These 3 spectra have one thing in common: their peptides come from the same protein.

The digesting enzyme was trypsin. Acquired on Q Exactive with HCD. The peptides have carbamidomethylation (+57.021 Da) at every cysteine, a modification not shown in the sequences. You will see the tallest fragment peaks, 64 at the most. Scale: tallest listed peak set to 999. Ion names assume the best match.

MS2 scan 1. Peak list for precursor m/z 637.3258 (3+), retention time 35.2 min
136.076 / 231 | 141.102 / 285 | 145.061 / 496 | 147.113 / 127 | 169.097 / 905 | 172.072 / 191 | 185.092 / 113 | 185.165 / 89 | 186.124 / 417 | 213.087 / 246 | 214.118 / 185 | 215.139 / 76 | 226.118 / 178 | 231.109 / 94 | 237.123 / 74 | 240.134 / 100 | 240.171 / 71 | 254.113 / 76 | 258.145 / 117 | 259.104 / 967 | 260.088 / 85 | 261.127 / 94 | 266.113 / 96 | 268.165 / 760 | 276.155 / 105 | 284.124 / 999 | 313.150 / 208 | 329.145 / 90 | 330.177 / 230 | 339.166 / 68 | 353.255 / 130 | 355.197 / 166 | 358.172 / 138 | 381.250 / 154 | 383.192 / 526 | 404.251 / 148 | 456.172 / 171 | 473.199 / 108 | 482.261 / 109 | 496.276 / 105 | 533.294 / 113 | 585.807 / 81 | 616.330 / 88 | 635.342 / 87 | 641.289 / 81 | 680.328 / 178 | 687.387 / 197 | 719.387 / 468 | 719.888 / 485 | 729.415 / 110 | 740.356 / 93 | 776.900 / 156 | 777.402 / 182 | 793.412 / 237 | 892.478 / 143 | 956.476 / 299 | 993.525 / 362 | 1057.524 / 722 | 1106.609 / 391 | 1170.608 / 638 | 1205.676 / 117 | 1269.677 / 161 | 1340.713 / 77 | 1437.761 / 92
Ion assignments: 147.11 -> y1, 276.16 -> y2, 404.25 -> y3, 533.29 -> y4, 680.33 -> y5, 793.41 -> y6, 956.48 -> y7, 1057.52 -> y8, 1170.61 -> y9, 585.81 -> y9++, 1269.68 -> y10, 635.34 -> y10++, 1340.71 -> y11, 1437.76 -> y12, 719.39 -> y12++, 776.90 -> y13++, 145.06 -> b2, 259.10 -> b3, 358.17 -> b4, 473.20 -> b5, 641.29 -> b7, 740.36 -> b8, 258.15 -> y2-H2O, 616.33 -> y5-CH4SO, 729.42 -> y6-CH4SO, 892.48 -> y7-CH4SO, 993.53 -> y8-CH4SO, 1106.61 -> y9-CH4SO, 1205.68 -> y10-CH4SO, 687.39 -> y12-CH4SO++, 456.17 -> b5-NH3, 231.11 -> a3, 330.18 -> a4, 141.10 -> int PA-CO, 169.10 -> int PA, 172.07 -> int GN, 185.09 -> int DP-CO, 186.12 -> int NV-CO, 213.09 -> int DP, 214.12 -> int NV, 215.14 -> int IT, 261.13 -> int LM(+15.99), 268.17 -> int PAV, 284.12 -> int DPA, 329.15 -> int NVD, 381.25 -> int PAVI, 383.19 -> int VDPA, 136.08 -> imm. Y, 719.89 -> y12++ isotope, 777.40 -> y13++ isotope
Match: SGNVDPAVITYLM(+15.99)EKEK
Posterior probability: 99%
Alternatives: none close

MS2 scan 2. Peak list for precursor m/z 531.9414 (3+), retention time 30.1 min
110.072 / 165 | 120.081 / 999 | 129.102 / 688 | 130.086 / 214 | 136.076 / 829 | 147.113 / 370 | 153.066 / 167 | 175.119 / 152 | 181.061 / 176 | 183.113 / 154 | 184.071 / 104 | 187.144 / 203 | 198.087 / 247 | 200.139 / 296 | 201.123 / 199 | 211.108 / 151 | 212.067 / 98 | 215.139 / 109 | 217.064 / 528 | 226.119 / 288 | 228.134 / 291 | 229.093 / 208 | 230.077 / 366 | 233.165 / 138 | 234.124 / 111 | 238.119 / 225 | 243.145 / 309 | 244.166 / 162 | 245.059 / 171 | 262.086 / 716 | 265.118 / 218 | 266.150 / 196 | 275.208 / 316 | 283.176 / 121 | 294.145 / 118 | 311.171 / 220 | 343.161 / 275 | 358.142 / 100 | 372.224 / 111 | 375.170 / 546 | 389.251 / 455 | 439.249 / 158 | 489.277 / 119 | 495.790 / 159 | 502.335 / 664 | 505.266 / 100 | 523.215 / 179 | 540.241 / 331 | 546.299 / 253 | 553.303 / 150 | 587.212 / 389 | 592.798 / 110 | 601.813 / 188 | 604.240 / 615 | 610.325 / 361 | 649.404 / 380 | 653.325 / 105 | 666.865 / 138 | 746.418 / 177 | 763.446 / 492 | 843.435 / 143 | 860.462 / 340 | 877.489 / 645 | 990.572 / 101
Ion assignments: 147.11 -> y1, 275.21 -> y2, 389.25 -> y3, 502.34 -> y4, 649.40 -> y5, 763.45 -> y6, 877.49 -> y7, 439.25 -> y7++, 990.57 -> y8, 495.79 -> y8++, 553.30 -> y9++, 610.33 -> y10++, 666.87 -> y11++, 262.09 -> b2, 375.17 -> b3, 604.24 -> b5, 129.10 -> y1-H2O, 130.09 -> y1-NH3, 372.22 -> y3-NH3, 746.42 -> y6-NH3, 860.46 -> y7-NH3, 601.81 -> y10-NH3++, 198.09 -> b2-CH4SO, 245.06 -> b2-NH3, 311.17 -> b3-CH4SO, 358.14 -> b3-NH3, 540.24 -> b5-CH4SO, 587.21 -> b5-NH3, 653.33 -> b6-CH4SO, 200.14 -> int NI-CO, 228.13 -> int NI, 229.09 -> int NN, 230.08 -> int ND, 243.15 -> int NK, 343.16 -> int IND, 120.08 -> imm. F
Match: M(+15.99)NINDINNFLNKK
Posterior probability: 99%
Alternatives: none close

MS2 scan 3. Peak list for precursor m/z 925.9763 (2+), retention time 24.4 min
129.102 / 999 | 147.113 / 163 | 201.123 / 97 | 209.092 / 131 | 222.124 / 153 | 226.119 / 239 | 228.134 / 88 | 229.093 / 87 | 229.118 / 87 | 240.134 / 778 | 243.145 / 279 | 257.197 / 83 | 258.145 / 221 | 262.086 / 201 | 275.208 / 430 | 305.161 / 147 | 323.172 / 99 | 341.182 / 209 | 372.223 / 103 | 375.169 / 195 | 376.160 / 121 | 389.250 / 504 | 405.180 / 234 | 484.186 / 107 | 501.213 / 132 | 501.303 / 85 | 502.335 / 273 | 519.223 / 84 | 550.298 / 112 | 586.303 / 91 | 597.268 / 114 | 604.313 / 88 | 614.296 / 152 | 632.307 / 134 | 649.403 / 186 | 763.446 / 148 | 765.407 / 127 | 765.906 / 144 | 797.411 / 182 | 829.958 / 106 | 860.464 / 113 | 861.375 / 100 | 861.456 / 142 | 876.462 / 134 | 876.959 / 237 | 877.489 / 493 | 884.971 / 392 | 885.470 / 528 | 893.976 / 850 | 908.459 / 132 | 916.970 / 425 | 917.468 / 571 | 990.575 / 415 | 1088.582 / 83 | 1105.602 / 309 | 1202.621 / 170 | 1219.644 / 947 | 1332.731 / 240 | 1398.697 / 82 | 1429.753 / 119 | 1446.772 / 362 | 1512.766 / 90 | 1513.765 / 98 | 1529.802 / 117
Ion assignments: 147.11 -> y1, 275.21 -> y2, 389.25 -> y3, 502.34 -> y4, 649.40 -> y5, 763.45 -> y6, 877.49 -> y7, 990.58 -> y8, 1105.60 -> y9, 1219.64 -> y10, 1332.73 -> y11, 1446.77 -> y12, 797.41 -> y13++, 861.46 -> y14++, 258.15 -> b2, 405.18 -> b3, 519.22 -> b4, 632.31 -> b5, 861.38 -> b7, 129.10 -> y1-H2O, 257.20 -> y2-H2O, 372.22 -> y3-NH3, 860.46 -> y7-NH3, 1088.58 -> y9-NH3, 1202.62 -> y10-NH3, 1429.75 -> y12-NH3, 1529.80 -> y13-CH4SO, 765.41 -> y13-CH4SO++, 240.13 -> b2-H2O, 341.18 -> b3-CH4SO, 501.21 -> b4-H2O, 614.30 -> b5-H2O, 1398.70 -> b12-CH4SO, 604.31 -> a5, 893.98 -> precursor-CH4SO++, 916.97 -> precursor-H2O++, 917.47 -> precursor-NH3++, 201.12 -> int DI-CO, 228.13 -> int NI, 229.09 -> int NN, 229.12 -> int DI, 243.15 -> int NK, 262.09 -> int M(+15.99)N, 375.17 -> int M(+15.99)NI, 376.16 -> int NNF, 765.91 -> y13-CH4SO++ isotope
Match: EKM(+15.99)NINDINNFLNKK
Posterior probability: 99%
Alternatives: none close

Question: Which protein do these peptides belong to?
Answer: Acetate kinase (ackA, O52594, Acetivibrio thermocellus).

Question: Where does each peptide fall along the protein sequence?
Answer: SGNVDPAVITYLMEKEK (242-258), EKMNINDINNFLNKK (257-271), MNINDINNFLNKK (259-271).

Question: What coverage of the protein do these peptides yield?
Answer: 30 of 399 residues covered (8%).